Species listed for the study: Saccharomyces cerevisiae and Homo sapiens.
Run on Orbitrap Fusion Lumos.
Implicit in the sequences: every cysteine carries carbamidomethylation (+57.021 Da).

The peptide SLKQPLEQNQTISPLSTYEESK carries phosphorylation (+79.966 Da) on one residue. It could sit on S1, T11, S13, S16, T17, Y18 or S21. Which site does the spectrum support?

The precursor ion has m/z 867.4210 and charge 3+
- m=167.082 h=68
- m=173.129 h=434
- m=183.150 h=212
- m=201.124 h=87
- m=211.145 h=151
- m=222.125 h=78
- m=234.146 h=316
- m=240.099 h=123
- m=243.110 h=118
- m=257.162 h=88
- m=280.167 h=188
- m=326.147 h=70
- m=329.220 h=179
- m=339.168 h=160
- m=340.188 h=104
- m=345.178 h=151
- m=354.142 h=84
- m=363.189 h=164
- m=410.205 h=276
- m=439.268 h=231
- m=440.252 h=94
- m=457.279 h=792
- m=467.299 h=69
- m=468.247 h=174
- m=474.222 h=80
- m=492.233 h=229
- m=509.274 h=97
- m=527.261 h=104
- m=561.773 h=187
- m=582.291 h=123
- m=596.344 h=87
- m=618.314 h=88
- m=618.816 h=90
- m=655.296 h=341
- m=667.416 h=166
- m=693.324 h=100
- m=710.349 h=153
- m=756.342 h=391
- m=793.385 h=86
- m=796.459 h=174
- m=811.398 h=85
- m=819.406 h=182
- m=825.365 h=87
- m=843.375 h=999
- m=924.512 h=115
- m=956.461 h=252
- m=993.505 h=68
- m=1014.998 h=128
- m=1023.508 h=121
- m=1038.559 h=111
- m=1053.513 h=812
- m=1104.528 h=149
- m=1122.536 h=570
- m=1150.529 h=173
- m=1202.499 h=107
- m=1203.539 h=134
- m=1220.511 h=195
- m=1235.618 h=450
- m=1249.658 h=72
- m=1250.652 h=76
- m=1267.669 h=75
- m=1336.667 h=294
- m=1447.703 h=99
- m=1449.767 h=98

A fit to y10 at 1220.511 and b11 at 1267.669 is obtained with S13 and not with T11. For y7 at 843.375, y8 at 956.461 and y9 at 1053.513, S13 gives a match and placement on S16 gives none. The ions y6 at 756.342, y7 at 843.375 and y9 at 1053.513 fit S13 and not T17. The peptide is SLKQPLEQNQTIS[Phospho]PLSTYEESK; the site is S13.

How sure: 0.99
Assignments: 234.146 = y2, 363.189 = y3, 492.233 = y4, 655.296 = y5, 756.342 = y6, 843.375 = y7, 956.461 = y8, 1053.513 = y9, 527.261 = y9++, 1220.511 = y10, 201.124 = b2, 329.220 = b3, 457.279 = b4, 667.416 = b6, 796.459 = b7, 924.512 = b8, 1038.559 = b9, 1267.669 = b11, 345.178 = y3-H2O, 474.222 = y4-H2O, 825.365 = y7-H2O, 1122.536 = y10-H3PO4, 1202.499 = y10-H2O, 561.773 = y10-H3PO4++, 1235.618 = y11-H3PO4, 618.314 = y11-H3PO4++, 1336.667 = y12-H3PO4, 1023.508 = y18-H3PO4++, 439.268 = b4-H2O, 440.252 = b4-NH3, 1249.658 = b11-H2O, 1250.652 = b11-NH3, 1449.767 = b13-H3PO4, 173.129 = a2, 183.150 = int PL-CO, 211.145 = int PL, 243.110 = int QN, 257.162 = int KQ, 340.188 = int PLE, 467.299 = int LKQP, 468.247 = int QPLE, 582.291 = int PLEQN, 710.349 = int PLEQNQ, 618.816 = y11-H3PO4++ M+1